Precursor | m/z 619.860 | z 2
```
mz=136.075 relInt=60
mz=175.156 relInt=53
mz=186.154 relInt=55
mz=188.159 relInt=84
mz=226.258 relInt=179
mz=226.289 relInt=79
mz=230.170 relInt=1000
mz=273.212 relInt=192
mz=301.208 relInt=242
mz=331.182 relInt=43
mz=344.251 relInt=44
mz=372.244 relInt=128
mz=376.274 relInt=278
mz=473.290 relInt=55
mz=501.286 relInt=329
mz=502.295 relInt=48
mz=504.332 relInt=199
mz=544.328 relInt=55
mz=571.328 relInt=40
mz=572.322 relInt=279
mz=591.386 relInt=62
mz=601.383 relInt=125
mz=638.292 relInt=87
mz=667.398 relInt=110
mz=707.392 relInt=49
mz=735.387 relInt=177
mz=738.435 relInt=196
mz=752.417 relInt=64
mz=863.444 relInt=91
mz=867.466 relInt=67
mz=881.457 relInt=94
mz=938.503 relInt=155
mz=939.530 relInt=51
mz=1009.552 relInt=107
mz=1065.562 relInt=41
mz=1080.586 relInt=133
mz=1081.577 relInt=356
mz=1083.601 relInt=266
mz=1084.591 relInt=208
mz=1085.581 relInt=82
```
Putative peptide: [TMT6plex]-AAEAYQK[TMT6plex] (99%)
Formula: C50[13C]8H93N11[15N]2O16 | Backbone bonds with an ion: 6 of 6 | Taxon: Homo sapiens | Measured neutral mass: 1237.705 Da
Labelled peaks: Imm-Y = 136.075, cleaved tag = 230.170, a1 = 273.212, b1 = 301.208, a2 = 344.251, b2 = 372.244, y1 = 376.274, a3 = 473.290, b3 = 501.286, y2 = 504.332, a4 = 544.328, b4 = 572.322, y3 = 667.398, a5 = 707.392, b5 = 735.387, y4 = 738.435, b6 = 863.444, y5 = 867.466, y6 = 938.503

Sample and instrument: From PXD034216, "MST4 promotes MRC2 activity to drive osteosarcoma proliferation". The sample originates from Homo sapiens. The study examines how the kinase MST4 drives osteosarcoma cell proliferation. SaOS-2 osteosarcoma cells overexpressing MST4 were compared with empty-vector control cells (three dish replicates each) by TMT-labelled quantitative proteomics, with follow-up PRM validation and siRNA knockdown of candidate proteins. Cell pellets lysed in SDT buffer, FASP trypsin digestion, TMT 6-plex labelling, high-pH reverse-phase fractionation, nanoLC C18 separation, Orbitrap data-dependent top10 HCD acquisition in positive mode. Sample details: strain: SaOS-2; material: osteosarcoma cells; tmt mix: MST4 overexpression and empty vector control, three replicates each. Proteolysis was carried out with trypsin. The spectra come from Orbitrap Fusion, and fragmentation was by HCD.